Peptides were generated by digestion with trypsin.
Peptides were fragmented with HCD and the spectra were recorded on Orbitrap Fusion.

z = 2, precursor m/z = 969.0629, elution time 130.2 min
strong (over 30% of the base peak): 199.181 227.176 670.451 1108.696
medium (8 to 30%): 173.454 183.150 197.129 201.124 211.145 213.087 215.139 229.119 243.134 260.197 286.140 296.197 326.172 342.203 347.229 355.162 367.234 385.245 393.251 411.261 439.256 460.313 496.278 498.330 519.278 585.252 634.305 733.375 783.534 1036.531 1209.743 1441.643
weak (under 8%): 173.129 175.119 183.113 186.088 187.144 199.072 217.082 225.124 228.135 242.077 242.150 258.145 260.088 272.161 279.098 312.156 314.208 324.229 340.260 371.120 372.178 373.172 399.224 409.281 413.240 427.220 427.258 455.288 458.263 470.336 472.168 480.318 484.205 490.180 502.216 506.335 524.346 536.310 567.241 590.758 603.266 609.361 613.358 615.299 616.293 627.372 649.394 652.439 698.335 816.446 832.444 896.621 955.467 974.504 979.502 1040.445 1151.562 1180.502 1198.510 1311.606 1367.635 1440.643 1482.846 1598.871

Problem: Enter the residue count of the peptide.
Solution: Its length is 18 residues.

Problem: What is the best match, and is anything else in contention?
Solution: LILDGSETPDIIPILSLK
Confidence: 99%
Other possibilities: nothing close

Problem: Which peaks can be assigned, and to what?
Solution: a2 = 199.181, b2 = 227.176, internal DGS-H2O = 242.077, internal DGS = 260.088, y2 = 260.197, internal LDG = 286.140, internal ILS-H2O = 296.197, internal ILS = 314.208, internal IIP = 324.229, internal PDI = 326.172, b3 = 340.260, internal ILD = 342.203, y3 = 347.229, internal LDGS = 373.172, internal ILDG = 399.224, internal PILS = 411.261, internal TPDI = 427.220, internal PDII = 439.256, b4 = 455.288, y4 = 460.313, internal PILSL = 524.346, internal PDIIP = 536.310, internal PDIIPI = 649.394, y6-H2O = 652.439, y6 = 670.451, y7 = 783.534, y8 = 896.621, y10 = 1108.696, y11 = 1209.743, y14 = 1482.846

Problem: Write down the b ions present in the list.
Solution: b2, b3 and b4.